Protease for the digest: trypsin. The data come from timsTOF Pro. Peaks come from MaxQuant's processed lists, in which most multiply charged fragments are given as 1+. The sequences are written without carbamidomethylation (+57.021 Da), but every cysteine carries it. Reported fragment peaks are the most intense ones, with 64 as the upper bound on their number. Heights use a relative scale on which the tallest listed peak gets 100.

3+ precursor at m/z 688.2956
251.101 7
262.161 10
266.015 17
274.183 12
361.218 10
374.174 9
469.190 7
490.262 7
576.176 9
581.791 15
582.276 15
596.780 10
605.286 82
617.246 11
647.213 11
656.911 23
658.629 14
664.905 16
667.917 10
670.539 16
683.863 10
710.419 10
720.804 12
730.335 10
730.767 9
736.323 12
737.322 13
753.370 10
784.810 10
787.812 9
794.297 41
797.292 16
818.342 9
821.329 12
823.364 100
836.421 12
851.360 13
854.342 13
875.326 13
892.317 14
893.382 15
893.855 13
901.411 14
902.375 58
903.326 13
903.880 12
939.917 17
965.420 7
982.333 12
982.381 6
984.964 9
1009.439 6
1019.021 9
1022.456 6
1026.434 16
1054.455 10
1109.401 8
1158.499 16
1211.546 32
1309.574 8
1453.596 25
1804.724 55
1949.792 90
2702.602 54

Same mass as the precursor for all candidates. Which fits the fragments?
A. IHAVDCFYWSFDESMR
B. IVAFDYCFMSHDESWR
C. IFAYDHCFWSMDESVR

C, sequence IFAYDHCFWSMDESVR. b and y ions that find a matching peak: 1 for A, 1 for B and 12 for C.

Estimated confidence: secure, 99%
Explained peaks: 274.183 y2 | 361.218 y3 | 374.174 b6²⁺ | 490.262 y4 | 605.286 y5 | 720.804 b11-H2O²⁺ | 736.323 y6 | 784.810 y12²⁺ | 823.364 y7 | 1009.439 y8 | 1054.455 b8 | 1453.596 y11 | 1949.792 y15